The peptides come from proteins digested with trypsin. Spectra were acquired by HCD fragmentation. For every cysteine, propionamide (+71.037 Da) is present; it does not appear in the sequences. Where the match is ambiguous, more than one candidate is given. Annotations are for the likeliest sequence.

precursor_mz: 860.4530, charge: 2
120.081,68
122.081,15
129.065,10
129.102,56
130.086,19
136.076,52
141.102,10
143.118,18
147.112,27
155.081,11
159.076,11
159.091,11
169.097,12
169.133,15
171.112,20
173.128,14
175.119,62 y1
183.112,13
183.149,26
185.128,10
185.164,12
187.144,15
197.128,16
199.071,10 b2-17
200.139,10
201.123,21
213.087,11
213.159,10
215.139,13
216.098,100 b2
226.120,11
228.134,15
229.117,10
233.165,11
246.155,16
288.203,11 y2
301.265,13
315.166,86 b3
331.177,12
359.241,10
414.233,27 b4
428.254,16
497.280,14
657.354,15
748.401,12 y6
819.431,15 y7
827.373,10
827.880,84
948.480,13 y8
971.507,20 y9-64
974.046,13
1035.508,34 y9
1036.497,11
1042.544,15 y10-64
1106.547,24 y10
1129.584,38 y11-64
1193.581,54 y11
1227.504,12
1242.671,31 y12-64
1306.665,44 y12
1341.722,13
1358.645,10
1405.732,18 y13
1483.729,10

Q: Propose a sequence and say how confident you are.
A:
  SQVVLSASEAAEM(ox)ILR 99%

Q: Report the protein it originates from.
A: CCT-beta (PANT1444_LOCUS19259, A0A7S0NE50, Phaeocystis antarctica), residues 502 to 517.

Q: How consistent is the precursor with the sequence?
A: The mass error is +2.4 ppm, as the calculated m/z is 860.4509.